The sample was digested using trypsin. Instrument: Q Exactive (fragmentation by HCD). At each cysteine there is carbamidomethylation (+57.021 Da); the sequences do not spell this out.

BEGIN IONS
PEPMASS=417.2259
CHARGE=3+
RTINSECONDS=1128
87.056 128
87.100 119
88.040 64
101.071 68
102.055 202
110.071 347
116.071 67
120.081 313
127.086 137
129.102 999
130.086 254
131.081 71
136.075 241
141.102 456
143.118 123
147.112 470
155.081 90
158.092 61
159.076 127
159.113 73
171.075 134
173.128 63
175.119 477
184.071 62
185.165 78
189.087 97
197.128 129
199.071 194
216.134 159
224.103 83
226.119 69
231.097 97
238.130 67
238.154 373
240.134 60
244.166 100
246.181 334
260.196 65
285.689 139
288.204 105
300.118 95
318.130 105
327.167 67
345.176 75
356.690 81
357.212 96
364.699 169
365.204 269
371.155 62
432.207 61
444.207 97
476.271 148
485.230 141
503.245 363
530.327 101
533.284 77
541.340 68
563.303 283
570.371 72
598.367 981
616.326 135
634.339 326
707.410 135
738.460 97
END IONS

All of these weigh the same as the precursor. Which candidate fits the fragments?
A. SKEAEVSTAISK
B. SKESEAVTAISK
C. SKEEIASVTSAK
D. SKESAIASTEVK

Candidate D, SKESAIASTEVK.

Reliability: high
Fragment assignments: {"147.112": "y1", "246.181": "y2", "476.271": "y4", "563.303": "y5", "634.339": "y6", "216.134": "b2", "345.176": "b3", "432.207": "b4", "503.245": "b5", "616.326": "b6", "129.102": "y1-H2O", "130.086": "y1-NH3", "357.212": "y3-H2O", "327.167": "b3-H2O", "485.230": "b5-H2O", "300.118": "internal-STE-H2O", "318.130": "internal-STE", "102.055": "imm. E"}